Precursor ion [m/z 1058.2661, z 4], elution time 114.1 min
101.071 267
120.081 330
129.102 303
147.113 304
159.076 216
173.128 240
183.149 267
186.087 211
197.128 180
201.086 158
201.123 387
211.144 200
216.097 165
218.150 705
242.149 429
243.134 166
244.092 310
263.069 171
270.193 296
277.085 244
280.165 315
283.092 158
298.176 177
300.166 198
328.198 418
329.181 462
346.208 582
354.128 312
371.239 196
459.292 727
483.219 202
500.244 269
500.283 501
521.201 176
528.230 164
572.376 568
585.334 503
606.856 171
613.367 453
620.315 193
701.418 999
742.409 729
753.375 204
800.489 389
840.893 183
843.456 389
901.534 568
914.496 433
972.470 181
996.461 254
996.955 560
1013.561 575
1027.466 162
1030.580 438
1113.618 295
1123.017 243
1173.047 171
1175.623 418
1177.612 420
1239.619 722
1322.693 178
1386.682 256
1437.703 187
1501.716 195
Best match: RLTELETAVRC(cam)DQDAQNPLSAGLQGAC(cam)LMETVELLQAK picked at isotope +1
P(correct): 30%
Other contenders: RLTELETAVRC(cam)DQDAQN(deam)PLSAGLQGAC(cam)LMETVELLQAK (25%); RLTELETAVRC(cam)DQDAQ(deam)NPLSAGLQGAC(cam)LMETVELLQAK (15%); RLTELETAVRC(cam)DQDAQNPLSAGLQ(deam)GAC(cam)LMETVELLQAK (10%)
Neutral mass: 4229.035 Da (M+1 peak)
Marked peaks for the first candidate: y1+ 147.113 | y2+ 218.150 | y3+ 346.208 | y4+ 459.292 | y5+ 572.376 | y6+ 701.418 | y7+ 800.489 | y8+ 901.534 | y9+ 1030.580 | b2+ 270.193 | b3+ 371.239 | b4+ 500.283 | b5+ 613.367 | b6+ 742.409 | b7+ 843.456 | b8+ 914.496 | b9+ 1013.561 | b10++ 585.334 | y1-H2O+ 129.102 | y2-NH3+ 201.123 | y3-H2O+ 328.198 | y3-NH3+ 329.181 | int. SA 159.076 | int. PL-CO 183.149 | int. QG 186.087 | int. PL 211.144 | int. SAG 216.097 | int. LQ 242.149 | int. EL 243.134 | int. DQ 244.092 | int. PLS-H2O 280.165 | int. PLS 298.176 | Q immonium 101.071

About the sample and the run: The material is from Homo sapiens. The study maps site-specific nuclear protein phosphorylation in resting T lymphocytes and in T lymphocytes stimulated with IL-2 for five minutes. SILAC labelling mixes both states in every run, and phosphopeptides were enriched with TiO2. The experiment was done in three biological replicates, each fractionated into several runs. SILAC-labelled resting and IL-2-stimulated (5 min) T lymphocytes were mixed, nuclei isolated, proteins digested, phosphopeptides enriched with TiO2 beads and fractionated; LC-MS/MS on a Q Exactive. The sample: material: T lymphocyte nuclei; extract: TiO2 phosphopeptide enrichment; silac mix: resting vs IL-2 stimulated 5 min. The sample was digested using trypsin. Peptides were fragmented with HCD.